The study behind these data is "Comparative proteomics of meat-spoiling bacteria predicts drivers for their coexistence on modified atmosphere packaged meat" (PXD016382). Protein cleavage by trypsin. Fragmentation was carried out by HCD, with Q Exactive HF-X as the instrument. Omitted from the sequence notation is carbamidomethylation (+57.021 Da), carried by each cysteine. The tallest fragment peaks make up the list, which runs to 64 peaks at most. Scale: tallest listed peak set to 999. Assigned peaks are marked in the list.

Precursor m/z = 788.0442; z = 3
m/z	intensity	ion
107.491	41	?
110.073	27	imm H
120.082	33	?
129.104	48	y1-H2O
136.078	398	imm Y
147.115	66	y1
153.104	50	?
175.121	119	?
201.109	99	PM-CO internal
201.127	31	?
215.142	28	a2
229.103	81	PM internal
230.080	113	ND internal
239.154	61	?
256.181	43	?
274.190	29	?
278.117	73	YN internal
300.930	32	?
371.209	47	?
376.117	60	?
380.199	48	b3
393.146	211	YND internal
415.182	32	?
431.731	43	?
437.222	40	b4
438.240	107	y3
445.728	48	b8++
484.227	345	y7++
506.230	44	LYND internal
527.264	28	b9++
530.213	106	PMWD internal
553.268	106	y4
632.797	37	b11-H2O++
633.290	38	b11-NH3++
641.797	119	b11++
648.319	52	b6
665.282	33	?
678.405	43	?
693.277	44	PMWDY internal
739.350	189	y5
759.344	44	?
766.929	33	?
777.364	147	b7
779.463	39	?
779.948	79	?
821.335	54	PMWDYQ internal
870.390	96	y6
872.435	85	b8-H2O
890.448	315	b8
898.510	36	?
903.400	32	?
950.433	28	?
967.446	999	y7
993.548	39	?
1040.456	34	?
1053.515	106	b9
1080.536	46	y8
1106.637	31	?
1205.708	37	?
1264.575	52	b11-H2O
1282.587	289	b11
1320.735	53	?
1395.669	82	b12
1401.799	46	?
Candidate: EIHGPNELYNDIPMWDYQK (prob. 0.50); else EIHGPNEIYNDIPMWDYQK (prob. 0.50)
Precursor neutral mass: 2361.111 Da
Likely interfering peptide: VRDVLSVENYLLR [z=2] - y1 175.121, b2 256.181, b3 371.209, y5 678.405, b8 898.510, y8 993.548, y9 1106.637, y10 1205.708, y11 1320.735, b12 1401.799